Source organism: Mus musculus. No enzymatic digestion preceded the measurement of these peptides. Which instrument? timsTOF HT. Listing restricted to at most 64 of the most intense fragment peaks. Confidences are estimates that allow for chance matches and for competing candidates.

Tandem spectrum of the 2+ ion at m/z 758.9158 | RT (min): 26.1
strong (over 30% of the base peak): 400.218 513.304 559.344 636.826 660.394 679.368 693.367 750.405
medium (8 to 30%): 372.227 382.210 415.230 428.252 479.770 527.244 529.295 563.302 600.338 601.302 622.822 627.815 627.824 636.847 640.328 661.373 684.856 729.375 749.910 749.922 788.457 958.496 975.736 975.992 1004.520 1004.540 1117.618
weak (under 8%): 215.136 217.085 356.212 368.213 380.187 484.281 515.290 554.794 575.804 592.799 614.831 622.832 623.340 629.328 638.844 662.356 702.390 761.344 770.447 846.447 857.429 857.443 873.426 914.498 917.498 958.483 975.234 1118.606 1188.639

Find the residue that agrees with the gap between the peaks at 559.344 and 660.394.
A difference of 101.050 is observed; it matches threonine (T), residue mass 101.048.

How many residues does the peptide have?
It has 14 residues.

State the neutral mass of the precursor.
1515.817 Da. Working: subtract the proton mass 1.00728 from the m/z, then multiply by 2.

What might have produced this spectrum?
(+42.01)-SAKAISEQTGKELL
Confidence in the match: secure, 99%
Also possible: nothing close

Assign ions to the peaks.
ion	m/z
b12++	636.826
b13++	693.367
b4	400.218
b5	513.304
y5	559.344
y6	660.394
p-NH3++	750.405
p-H2O++	749.910
b13-NH3++	684.856
b4-H2O	382.210
y9	1004.520
b6	600.338
int. GKEL	428.252
y7	788.457
int. QTGK	415.230
a4	372.227
b12-H2O++	627.824
y10	1117.618
b7	729.375
b11-H2O++	563.302
y3-H2O	356.212
y8	917.498
y11	1188.639
y7-H2O	770.447
b8	857.443
b9	958.483

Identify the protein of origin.
ATP-citrate synthase (Acly, Q91V92), residues 2 to 15.